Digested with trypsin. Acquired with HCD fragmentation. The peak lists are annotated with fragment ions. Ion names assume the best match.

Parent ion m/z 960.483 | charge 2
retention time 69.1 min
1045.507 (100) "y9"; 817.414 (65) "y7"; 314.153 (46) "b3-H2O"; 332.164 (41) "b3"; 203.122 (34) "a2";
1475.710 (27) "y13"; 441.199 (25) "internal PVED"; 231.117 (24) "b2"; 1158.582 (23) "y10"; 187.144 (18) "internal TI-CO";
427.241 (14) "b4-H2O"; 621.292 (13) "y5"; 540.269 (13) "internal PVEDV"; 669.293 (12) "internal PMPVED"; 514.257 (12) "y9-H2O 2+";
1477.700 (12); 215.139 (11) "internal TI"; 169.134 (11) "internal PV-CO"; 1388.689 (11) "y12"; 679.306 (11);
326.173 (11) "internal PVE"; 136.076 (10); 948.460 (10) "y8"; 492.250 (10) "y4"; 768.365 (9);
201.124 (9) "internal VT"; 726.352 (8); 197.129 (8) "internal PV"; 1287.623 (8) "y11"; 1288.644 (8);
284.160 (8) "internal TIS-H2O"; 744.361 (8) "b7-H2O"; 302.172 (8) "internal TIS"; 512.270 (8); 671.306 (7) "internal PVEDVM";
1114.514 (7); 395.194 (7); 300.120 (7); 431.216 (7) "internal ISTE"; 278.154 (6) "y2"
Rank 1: MVTISTELPMPVEDVMK
Estimated confidence: 99%
Chemical formula: C83H142N18O27S3
Theoretical neutral mass: 1918.9454 Da
Share of listed intensity explained: 87%
Precursor neutral mass: 1918.951 Da
Stretches of unproven order: M1-V2, P11-V12, D14-V15, M16-K17